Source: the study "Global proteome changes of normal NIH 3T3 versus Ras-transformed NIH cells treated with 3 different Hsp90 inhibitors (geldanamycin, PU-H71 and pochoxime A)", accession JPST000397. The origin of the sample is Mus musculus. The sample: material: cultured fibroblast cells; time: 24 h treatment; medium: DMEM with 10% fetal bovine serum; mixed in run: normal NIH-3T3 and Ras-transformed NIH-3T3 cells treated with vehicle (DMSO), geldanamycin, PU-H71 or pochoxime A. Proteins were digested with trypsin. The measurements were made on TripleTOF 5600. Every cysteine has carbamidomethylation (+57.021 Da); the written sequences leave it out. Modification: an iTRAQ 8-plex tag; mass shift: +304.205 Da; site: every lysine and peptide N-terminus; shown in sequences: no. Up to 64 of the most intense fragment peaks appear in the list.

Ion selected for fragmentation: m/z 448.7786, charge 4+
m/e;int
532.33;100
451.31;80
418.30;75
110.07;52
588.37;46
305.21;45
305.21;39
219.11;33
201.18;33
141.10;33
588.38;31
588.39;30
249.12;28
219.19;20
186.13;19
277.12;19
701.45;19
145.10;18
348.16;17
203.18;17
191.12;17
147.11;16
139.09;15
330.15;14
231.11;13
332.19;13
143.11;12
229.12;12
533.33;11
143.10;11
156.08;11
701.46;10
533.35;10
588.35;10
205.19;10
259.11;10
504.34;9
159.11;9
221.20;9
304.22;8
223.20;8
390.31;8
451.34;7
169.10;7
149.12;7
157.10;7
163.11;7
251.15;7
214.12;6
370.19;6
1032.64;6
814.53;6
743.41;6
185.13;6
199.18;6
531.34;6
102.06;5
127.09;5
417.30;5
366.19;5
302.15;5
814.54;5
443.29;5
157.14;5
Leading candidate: LNVEFALIHK - very strong
Modifications: only the fixed ones
Elemental formula: C70[13C]14H138N20[15N]2O20
Theoretical neutral mass: 1791.0868 Da
Error: -0.8 ppm
Share of listed intensity explained: 40%
Precursor neutral mass: 1791.085 Da
Order not fixed by the main ion series: V3-E4
Fragment ions:
y1 451.31
y2 588.38
y3 701.46
y4 814.54
y5++ 443.29
y6 1032.64
b1 418.30
b2 532.33
b4-NH3 743.41
a1 390.31
a2 504.34
int FAL 332.19
imm E 102.06
imm H 110.07
tag ion 305.21